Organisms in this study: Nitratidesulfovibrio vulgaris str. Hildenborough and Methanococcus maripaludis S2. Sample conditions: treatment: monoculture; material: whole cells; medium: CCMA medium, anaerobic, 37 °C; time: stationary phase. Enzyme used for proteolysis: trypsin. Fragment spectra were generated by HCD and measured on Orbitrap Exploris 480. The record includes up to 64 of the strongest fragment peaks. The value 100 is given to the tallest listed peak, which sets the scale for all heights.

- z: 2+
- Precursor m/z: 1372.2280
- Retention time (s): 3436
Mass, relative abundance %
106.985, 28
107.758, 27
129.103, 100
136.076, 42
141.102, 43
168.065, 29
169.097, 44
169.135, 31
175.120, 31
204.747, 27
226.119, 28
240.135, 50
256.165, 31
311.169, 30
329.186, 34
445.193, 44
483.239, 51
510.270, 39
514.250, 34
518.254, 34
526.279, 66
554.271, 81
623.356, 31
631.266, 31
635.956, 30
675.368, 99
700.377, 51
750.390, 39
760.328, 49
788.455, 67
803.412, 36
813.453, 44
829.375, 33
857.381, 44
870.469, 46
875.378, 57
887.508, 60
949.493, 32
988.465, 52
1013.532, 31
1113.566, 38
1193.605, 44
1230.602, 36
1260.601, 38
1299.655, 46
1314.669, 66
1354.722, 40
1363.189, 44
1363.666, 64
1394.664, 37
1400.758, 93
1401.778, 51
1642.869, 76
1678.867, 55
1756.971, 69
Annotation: 675.368 is y(7), 788.455 is y(8), 887.508 is y(9), 1400.758 is y(14), 1642.869 is y(16), 445.193 is b(4), 875.378 is b(8), 988.465 is b(9), 1230.602 is b(11), 129.103 is y(1)-H2O, 329.186 is y(3)-H2O, 857.381 is b(8)-H2O, 1363.189 is parent-H2O^2
Assignment: VEDTLMGEILEIDADLVVLSAGLEAK
Reliability: fairly high, 90%
Competing matches: n/a
Modified residues: none
Molecular formula: C120H203N27O43S
Error: +6.0 ppm
Order taken from the database: V1-T4, L5-E8, D13-V17, S20-K26